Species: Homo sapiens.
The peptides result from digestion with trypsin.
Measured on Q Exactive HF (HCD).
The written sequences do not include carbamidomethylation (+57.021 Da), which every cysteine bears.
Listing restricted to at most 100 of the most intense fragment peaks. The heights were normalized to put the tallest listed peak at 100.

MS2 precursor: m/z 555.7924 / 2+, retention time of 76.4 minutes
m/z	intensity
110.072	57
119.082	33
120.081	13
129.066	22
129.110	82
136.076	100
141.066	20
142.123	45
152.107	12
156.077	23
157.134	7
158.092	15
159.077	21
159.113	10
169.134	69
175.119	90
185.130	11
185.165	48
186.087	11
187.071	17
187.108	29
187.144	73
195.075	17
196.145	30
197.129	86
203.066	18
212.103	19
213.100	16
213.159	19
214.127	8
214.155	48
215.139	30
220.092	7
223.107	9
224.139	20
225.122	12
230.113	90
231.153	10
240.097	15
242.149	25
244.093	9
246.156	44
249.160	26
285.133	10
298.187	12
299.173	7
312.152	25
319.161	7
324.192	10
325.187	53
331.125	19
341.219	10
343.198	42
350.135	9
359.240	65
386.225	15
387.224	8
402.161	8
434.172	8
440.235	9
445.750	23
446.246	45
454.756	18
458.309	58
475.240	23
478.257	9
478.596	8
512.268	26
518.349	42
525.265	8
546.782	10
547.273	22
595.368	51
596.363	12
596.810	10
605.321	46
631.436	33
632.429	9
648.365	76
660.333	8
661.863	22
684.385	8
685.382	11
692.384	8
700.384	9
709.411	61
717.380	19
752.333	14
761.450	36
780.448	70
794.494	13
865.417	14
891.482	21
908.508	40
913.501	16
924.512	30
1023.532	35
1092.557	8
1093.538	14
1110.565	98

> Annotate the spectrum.
1110.565 parent | 175.119 y1 | 780.448 y7 | 359.240 y3 | 709.411 y6 | 458.309 y4 | 110.072 imm H | 595.368 y5 | 446.246 y8-17^2 | 246.156 y2 | 908.508 y8 | 1023.532 y9 | 512.268 y9^2 | 547.273 parent-17^2 | 891.482 y8-17 | 331.125 b3 | 203.066 b2 | 454.756 y8^2 | 158.092 y1-17 | 752.333 b7 | 865.417 b8 | 298.187 y5^2 | 546.782 parent-18^2 | 402.161 b4 | 692.384 y6-17

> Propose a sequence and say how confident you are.
SDQANHVLAR [very likely]

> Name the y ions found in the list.
y1, y2, y3, y4, y5, y6, y7, y8 and y9.